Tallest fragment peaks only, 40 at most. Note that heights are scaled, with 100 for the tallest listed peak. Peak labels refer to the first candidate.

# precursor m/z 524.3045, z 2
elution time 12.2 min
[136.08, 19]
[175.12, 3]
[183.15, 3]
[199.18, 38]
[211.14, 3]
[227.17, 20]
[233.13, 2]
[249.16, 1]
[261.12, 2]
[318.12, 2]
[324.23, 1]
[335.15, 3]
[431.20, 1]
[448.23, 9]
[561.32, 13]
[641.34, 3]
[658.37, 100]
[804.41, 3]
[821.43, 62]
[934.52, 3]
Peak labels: {"175.12": "y1 +R", "335.15": "y2 +C[+57.0215]", "448.23": "y3 +L", "561.32": "y4 +L", "658.37": "y5 +P", "821.43": "y6 +Y", "934.52": "y7 +I", "227.17": "b2 +LI", "318.12": "y2-NH3", "431.20": "y3-NH3", "641.34": "y5-NH3", "804.41": "y6-NH3", "199.18": "a2", "183.15": "int PL-CO", "211.14": "int PL", "233.13": "int YP-CO", "261.12": "int YP", "324.23": "int PLL", "136.08": "imm Y"}
Peptide call: LIYPLLC[+57.0215]R
Posterior probability: 99%
Molecular formula: C49H82N12O11S
Residues the ladder does not order: none

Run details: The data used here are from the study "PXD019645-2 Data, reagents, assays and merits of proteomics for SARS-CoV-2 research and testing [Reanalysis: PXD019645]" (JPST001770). Proteins were subjected to digestion with trypsin. Instrument of acquisition: Orbitrap Fusion Lumos.